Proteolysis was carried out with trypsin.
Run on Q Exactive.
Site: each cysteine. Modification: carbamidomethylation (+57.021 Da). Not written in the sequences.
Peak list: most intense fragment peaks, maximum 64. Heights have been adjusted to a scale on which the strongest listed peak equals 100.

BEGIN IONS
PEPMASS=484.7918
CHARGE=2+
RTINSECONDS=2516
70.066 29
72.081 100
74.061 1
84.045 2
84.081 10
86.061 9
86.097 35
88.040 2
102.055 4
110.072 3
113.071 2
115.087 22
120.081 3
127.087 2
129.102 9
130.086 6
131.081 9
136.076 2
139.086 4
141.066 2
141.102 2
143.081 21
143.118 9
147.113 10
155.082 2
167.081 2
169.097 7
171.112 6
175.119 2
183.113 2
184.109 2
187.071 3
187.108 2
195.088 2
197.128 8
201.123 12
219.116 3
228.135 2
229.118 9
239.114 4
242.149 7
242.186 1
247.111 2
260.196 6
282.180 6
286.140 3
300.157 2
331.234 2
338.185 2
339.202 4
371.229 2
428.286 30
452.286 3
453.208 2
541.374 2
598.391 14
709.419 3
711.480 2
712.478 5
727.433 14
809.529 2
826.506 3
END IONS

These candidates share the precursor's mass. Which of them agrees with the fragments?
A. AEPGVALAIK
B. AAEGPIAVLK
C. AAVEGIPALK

Answer: C, AAVEGIPALK. The number of matched b and y ions is 3 for A, 4 for B and 10 for C.

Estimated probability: 99%
Matched peaks: imm P (70.066); imm V (72.081); imm E-18 (84.045); imm K-17 (84.081); imm L/I (86.097); imm E (102.055); a2 (115.087); y1-18 (129.102); y1-17 (130.086); internal-PA-28 (141.102); b2 (143.081); internal-AV-28 (143.118); y1 (147.113); internal-PA (169.097); internal-AV (171.112); internal-EG (187.071); internal-VE-28 (201.123); internal-VE (229.118); b3 (242.149); y2-18 (242.186); y2 (260.196); internal-IPA (282.180); internal-VEG (286.140); internal-AVE (300.157); y3 (331.234); internal-GIPA (339.202); y4 (428.286); y5 (541.374); y6 (598.391); y7-18 (709.419); y7 (727.433); y8 (826.506)